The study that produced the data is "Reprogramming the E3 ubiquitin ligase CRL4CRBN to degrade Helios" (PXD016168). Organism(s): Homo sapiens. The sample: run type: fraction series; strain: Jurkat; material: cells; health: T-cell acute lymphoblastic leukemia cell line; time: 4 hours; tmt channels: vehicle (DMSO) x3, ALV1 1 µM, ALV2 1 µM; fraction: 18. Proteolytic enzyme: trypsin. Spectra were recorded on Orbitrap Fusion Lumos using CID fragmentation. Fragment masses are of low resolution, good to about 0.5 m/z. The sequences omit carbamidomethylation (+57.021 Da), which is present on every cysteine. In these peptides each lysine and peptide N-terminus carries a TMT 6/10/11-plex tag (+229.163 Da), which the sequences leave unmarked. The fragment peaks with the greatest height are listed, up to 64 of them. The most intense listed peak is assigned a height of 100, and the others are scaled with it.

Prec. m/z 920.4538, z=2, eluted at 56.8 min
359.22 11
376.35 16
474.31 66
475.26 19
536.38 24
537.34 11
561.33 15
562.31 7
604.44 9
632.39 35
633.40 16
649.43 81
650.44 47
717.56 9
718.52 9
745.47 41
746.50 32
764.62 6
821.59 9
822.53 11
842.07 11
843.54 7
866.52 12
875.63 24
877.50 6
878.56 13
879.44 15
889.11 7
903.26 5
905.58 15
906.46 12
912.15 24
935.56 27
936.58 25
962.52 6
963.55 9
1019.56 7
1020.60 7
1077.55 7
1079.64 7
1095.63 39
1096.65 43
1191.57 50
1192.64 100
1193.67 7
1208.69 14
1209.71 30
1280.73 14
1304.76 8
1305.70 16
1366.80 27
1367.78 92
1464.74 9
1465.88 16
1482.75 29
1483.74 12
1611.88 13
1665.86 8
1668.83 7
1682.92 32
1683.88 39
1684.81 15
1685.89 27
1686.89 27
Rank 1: EDSALCGGGDICK (0.99)
Modifications: only the fixed ones; Elemental formula: C69[13C]8H128N18[15N]2O27S2; Theoretical neutral mass: 1838.8908 Da; Precursor mass error: +1.2 ppm; Backbone bonds with an ion: 12 of 12; Source protein: Pericentrin (PCNT, O95613); Location: 59-71
Peak labels: 359.22 is b(1), 376.35 is y(1), 474.31 is b(2), 475.26 is b(2) isotope, 536.38 is y(2), 537.34 is y(2) isotope, 561.33 is b(3), 562.31 is b(3) isotope, 604.44 is a(4), 632.39 is b(4), 633.40 is b(4) isotope, 649.43 is y(3), 717.56 is a(5), 745.47 is b(5), 764.62 is y(4), 821.59 is y(5), 877.50 is a(6), 878.56 is y(6), 905.58 is b(6), 935.56 is y(7), 962.52 is b(7), 1019.56 is b(8), 1077.55 is y(8)-H2O, 1095.63 is y(8), 1191.57 is b(10), 1208.69 is y(9), 1304.76 is b(11), 1366.80 is y(11), 1464.74 is b(12)